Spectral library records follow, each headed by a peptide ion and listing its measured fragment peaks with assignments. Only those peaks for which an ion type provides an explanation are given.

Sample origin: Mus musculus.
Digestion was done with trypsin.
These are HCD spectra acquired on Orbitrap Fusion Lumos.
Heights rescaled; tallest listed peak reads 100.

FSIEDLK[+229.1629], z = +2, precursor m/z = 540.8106
* 733.4289 | 100 "y4"
* 604.3866 | 85 "y3"
* 489.3598 | 84 "y2"
* 376.2758 | 74 "y1"
* 120.0808 | 42 "imm F"
* 173.1284 | 26 "int(SI-CO)"
* 207.1128 | 26 "a2"
* 230.1701 | 24 "tag ion"
* 715.4186 | 24 "y4-H2O"
* 235.1076 | 23 "b2"
* 846.5126 | 20 "y5"
* 933.5444 | 13 "y6"
* 215.1390 | 12 "int(IE-CO)"
* 217.0972 | 11 "b2-H2O"
* 330.1813 | 10 "b3-H2O"
* 201.1234 | 8 "int(SI)"
* 243.1338 | 7 "int(IE)"
* 358.1610 | 7 "int(IED)"
* 245.0768 | 3 "int(ED)"
* 586.3760 | 3 "y3-H2O"
* 915.5339 | 3 "y6-H2O"
* 330.1661 | 2 "int(SIE)"
* 227.0661 | 2 "int(ED-H2O)"
* 183.1128 | 2 "int(SI-H2O)"
* 359.2493 | 1 "y1-NH3"
* 445.1927 | 1 "int(SIED)"
* 477.2341 | 1 "b4"
* 312.1554 | 1 "int(SIE-H2O)"
* 471.3496 | 1 "y2-H2O"
* 340.1503 | 1 "int(IED-H2O)"
Estimated probability: 99%

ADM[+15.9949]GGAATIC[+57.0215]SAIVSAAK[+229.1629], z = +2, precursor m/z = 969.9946
* 605.3826 | 100 "y4"
* 376.2758 | 92 "y1"
* 230.1700 | 77 "tag ion"
* 704.4509 | 62 "y5"
* 1136.6361 | 56 "y9 13C"
* 447.3131 | 47 "y2"
* 1135.6342 | 47 "y9"
* 817.5341 | 37 "y6"
* 518.3499 | 35 "y3"
* 455.1887 | 28 "b6-CH4SO"
* 975.6030 | 26 "y8"
* 319.1069 | 23 "int(C[+57.0215]SA)"
* 384.1518 | 19 "b5-CH4SO"
* 1349.7681 | 18 "y11"
* 333.1227 | 17 "int(M[+15.9949]GGA)"
* 888.5730 | 13 "y7"
* 1248.7169 | 12 "y10"
* 526.2260 | 12 "b7-CH4SO"
* 519.1872 | 11 "b6"
* 702.3963 | 10 "y12-NH3(2+)"
* 673.2624 | 10 "b8-H2O"
* 590.2219 | 9 "b7"
* 448.1497 | 8 "b5"
* 377.1132 | 7 "int(DM[+15.9949]GG)"
* 301.0959 | 7 "int(C[+57.0215]SA-H2O)"
* 572.2111 | 7 "b7-H2O"
* 432.1905 | 7 "int(IC[+57.0215]SA)"
* 262.0854 | 6 "int(M[+15.9949]GG)"
Estimated probability: 98%

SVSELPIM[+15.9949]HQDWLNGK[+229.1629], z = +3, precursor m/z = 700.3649
* 159.1128 | 100 "a2"
* 547.3405 | 74 "y3"
* 433.2975 | 42 "y2"
* 660.4243 | 39 "y4"
* 217.0819 | 36 "int(SE)"
* 961.5302 | 35 "y6"
* 846.5034 | 34 "y5"
* 187.1076 | 31 "b2"
* 376.2760 | 29 "y1"
* 230.1702 | 28 "tag ion"
* 1090.5906 | 23 "y7 13C"
* 1089.5887 | 21 "y7"
* 1227.6499 | 16 "y8 13C"
* 358.1798 | 16 "int(PIM[+15.9949])"
* 256.1292 | 15 "b3-H2O"
* 385.1721 | 14 "b4-H2O"
* 1072.5649 | 14 "y7-NH3"
* 183.1491 | 13 "int(LP-CO)"
* 614.3292 | 13 "y8(2+) 13C"
* 738.3237 | 12 "int(PIM[+15.9949]HQD)"
* 189.0869 | 12 "int(SE-CO)"
* 760.4136 | 11 "y11-CH4SO(2+)"
* 613.8278 | 11 "y8(2+)"
* 1226.6478 | 11 "y8"
* 211.1441 | 11 "int(LP)"
* 274.1399 | 10 "b3"
* 159.0917 | 9 "imm W"
* 330.1661 | 9 "int(SEL)"
* 530.3140 | 7 "y3-NH3"
* 169.0972 | 7 "b2-H2O"
* 199.0714 | 7 "int(SE-H2O)"
* 1310.6870 | 7 "y9-CH4SO 13C"
* 403.1827 | 6 "b4"
* 266.1250 | 6 "int(HQ)"
* 381.1519 | 6 "int(HQD)"
* 1309.6829 | 6 "y9-CH4SO"
* 285.1017 | 5 "int(M[+15.9949]H)"
* 944.5078 | 5 "y6-NH3"
* 528.1876 | 5 "int(M[+15.9949]HQD)"
* 792.4145 | 4 "y11(2+)"
* 829.4776 | 4 "y5-NH3"
* 643.3983 | 4 "y4-NH3"
* 623.2977 | 4 "int(PIM[+15.9949]HQ)"
* 495.2390 | 4 "int(PIM[+15.9949]H)"
Estimated probability: 95%